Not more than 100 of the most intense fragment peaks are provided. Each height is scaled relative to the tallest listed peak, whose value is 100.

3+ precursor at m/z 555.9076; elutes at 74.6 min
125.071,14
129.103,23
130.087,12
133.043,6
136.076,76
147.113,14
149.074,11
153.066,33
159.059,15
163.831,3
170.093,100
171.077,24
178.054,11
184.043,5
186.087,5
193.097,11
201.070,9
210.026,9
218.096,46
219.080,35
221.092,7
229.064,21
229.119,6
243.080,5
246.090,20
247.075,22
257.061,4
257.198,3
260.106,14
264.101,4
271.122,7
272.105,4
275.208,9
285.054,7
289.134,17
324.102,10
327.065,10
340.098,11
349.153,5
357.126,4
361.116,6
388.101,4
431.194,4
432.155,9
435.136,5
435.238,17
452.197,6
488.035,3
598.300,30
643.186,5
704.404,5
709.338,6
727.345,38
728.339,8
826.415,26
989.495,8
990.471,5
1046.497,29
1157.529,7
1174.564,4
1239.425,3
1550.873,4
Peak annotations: 147.113 y1 | 275.208 y2 | 435.238 y3 | 598.300 y4 | 727.345 y5 | 826.415 y6 | 1046.497 y8 | 1174.564 y9 | 246.090 b2 | 361.116 b3 | 129.103 y1-H2O | 130.087 y1-NH3 | 257.198 y2-H2O | 709.338 y5-H2O | 1157.529 y9-NH3 | 229.064 b2-NH3 | 218.096 a2 | 186.087 int. QG | 193.097 int. GY-CO | 219.080 int. MD-CO | 221.092 int. GY | 229.119 int. VE | 247.075 int. MD | 260.106 int. MQ | 289.134 int. C[Carbamidomethyl]K | 324.102 int. YC[Carbamidomethyl] | 349.153 int. QGY | 432.155 int. DMQG | 452.197 int. YC[Carbamidomethyl]K | 133.043 imm C(cam) | 136.076 imm Y
Peptide: NMDMQGYVEYC[Carbamidomethyl]KK - confident
Elemental formula: C70H108N18O23S3
Monoisotopic mass: 1664.6997 Da
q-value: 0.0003
Measured neutral mass: 1664.701 Da
Order taken from the database: N1-M2, G6-Y7

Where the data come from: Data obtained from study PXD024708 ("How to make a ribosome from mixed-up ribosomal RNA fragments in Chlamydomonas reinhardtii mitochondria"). organism=Chlamydomonas reinhardtii. The protein sample was treated with trypsin for digestion. The data come from Q Exactive.